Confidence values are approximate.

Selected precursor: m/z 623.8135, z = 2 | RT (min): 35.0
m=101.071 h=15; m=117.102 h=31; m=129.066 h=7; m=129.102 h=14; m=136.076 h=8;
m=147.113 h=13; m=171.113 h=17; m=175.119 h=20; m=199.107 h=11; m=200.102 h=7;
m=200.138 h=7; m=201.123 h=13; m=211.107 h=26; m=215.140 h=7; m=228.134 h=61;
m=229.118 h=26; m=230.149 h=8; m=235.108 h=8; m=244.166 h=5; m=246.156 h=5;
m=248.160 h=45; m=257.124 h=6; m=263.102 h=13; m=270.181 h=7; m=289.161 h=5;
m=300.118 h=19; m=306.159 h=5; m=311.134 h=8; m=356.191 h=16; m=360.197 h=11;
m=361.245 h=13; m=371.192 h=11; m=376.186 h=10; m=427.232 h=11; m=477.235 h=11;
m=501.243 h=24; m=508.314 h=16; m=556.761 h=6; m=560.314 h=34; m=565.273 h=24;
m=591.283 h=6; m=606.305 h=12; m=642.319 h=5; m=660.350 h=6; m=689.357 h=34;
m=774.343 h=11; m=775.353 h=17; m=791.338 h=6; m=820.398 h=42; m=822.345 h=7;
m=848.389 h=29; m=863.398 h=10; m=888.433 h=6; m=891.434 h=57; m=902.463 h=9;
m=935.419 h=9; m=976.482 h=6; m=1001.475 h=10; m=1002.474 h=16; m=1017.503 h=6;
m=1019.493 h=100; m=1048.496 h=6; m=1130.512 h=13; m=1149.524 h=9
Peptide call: VQQAMESINAR
Confidence in the match: secure, 99%
PTMs: none | Formula: C50H87N17O18S | Calculated mass: 1245.6136 Da | Precursor error: -0.9 ppm | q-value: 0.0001 | From protein: Nascent polypeptide-associated complex subunit alpha-like UBA domain-containing protein (AXG93_704s1020, A0A176VHI7) | Protein positions: 41-51 | Order not fixed by the main ion series: V1-Q2
Assigned peaks:
m=101.071 h=15 (imm. Q); m=117.102 h=31 (n/a); m=129.066 h=7 (n/a); m=129.102 h=14 (n/a); m=136.076 h=8 (n/a);
m=147.113 h=13 (n/a); m=171.113 h=17 (n/a); m=175.119 h=20 (y1); m=199.107 h=11 (n/a); m=200.102 h=7 (int(QA));
m=200.138 h=7 (a2); m=201.123 h=13 (int(SI)); m=211.107 h=26 (b2-NH3); m=215.140 h=7 (n/a); m=228.134 h=61 (b2);
m=229.118 h=26 (n/a); m=230.149 h=8 (n/a); m=235.108 h=8 (n/a); m=244.166 h=5 (n/a); m=246.156 h=5 (y2);
m=248.160 h=45 (n/a); m=257.124 h=6 (int(QQ)); m=263.102 h=13 (n/a); m=270.181 h=7 (n/a); m=289.161 h=5 (n/a);
m=300.118 h=19 (n/a); m=306.159 h=5 (n/a); m=311.134 h=8 (n/a); m=356.191 h=16 (b3); m=360.197 h=11 (y3);
m=361.245 h=13 (n/a); m=371.192 h=11 (n/a); m=376.186 h=10 (n/a); m=427.232 h=11 (b4); m=477.235 h=11 (n/a);
m=501.243 h=24 (y9-H2O²⁺); m=508.314 h=16 (n/a); m=556.761 h=6 (n/a); m=560.314 h=34 (y5); m=565.273 h=24 (y10-H2O²⁺);
m=591.283 h=6 (n/a); m=606.305 h=12 (n/a); m=642.319 h=5 (n/a); m=660.350 h=6 (n/a); m=689.357 h=34 (y6);
m=774.343 h=11 (b7); m=775.353 h=17 (n/a); m=791.338 h=6 (n/a); m=820.398 h=42 (y7); m=822.345 h=7 (n/a);
m=848.389 h=29 (n/a); m=863.398 h=10 (n/a); m=888.433 h=6 (n/a); m=891.434 h=57 (y8); m=902.463 h=9 (n/a);
m=935.419 h=9 (n/a); m=976.482 h=6 (n/a); m=1001.475 h=10 (b9); m=1002.474 h=16 (y9-NH3); m=1017.503 h=6 (n/a);
m=1019.493 h=100 (y9); m=1048.496 h=6 (n/a); m=1130.512 h=13 (n/a); m=1149.524 h=9 (n/a)

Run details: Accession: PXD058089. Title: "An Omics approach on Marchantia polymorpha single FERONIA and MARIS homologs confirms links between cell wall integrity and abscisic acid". The specimen is from Marchantia polymorpha. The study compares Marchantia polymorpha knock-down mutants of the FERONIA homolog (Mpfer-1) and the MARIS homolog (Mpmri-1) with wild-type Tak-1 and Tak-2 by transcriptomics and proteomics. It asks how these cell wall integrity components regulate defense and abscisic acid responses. Protease: trypsin. The measurements used Q Exactive Plus as the mass spectrometer and HCD for fragmentation.